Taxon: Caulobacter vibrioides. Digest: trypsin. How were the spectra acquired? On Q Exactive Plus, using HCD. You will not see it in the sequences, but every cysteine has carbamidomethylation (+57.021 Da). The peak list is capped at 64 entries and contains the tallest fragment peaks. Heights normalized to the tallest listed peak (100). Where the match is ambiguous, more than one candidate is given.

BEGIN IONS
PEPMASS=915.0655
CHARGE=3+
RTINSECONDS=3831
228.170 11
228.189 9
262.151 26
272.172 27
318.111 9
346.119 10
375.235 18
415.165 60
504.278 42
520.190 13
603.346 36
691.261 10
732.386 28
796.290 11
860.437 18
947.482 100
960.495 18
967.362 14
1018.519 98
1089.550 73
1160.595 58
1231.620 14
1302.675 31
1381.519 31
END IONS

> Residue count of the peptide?
Residue count: 26.

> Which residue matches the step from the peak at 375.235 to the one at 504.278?
Delta = 129.043; match: glutamate (E) (residue mass 129.043).

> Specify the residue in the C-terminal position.
R, that is, arginine.

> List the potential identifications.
{"SSSEEFEGNPMADMAAAASQEVELSR": "confident"}

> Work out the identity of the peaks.
y8 = 947.48; y9 = 1018.52; y10 = 1089.55; int. PMAD = 415.17; y11 = 1160.60; y4 = 504.28; y5 = 603.35; b13 = 1381.52; y6 = 732.39; y2 = 262.15; y3 = 375.24; y7 = 860.44; y12 = 1231.62; b9 = 967.36; b5 = 520.19; b7 = 796.29; int. MAD = 318.11

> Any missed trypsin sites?
Missed sites: 0.

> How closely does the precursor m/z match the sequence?
Against the calculated m/z of 915.0656, the error is -0.1 ppm.

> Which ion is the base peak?
That peak, m/z 947.482, is y8: the last 8 residues (SQEVELSR), charge 1+.